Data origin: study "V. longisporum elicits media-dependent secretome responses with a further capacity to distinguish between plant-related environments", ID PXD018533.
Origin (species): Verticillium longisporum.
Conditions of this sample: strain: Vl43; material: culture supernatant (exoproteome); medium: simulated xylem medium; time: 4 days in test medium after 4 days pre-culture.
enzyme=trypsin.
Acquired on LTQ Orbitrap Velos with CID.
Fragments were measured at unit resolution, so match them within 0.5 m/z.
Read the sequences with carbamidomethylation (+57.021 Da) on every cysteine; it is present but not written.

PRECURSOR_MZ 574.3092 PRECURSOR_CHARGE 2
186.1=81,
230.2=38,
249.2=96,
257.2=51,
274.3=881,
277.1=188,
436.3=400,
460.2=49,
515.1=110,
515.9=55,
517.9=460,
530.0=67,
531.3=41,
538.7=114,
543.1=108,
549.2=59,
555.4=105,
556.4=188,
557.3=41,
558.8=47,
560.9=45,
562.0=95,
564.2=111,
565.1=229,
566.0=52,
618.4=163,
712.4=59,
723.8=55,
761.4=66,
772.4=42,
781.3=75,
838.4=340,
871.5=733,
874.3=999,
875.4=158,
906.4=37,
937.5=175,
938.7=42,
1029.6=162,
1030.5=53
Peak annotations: 274.3 = y2 +VR; 460.2 = y4 +AD; 531.3 = y5 +A; 618.4 = y6 +S; 781.3 = y7 +Y; 838.4 = y8 +G; 937.5 = y9 +V; 517.9 = y10 2+ +P; 874.3 = b9; 565.1 = p-H2O 2+; 875.4 = b9 M+1
Sequence: IPVGYSAADVR (prob. 0.99)
Modifications: none
Monoisotopic mass: 1146.6033 Da
Mass error: +0.5 ppm
Share of listed intensity explained: 52%
Measured neutral mass: 1146.604 Da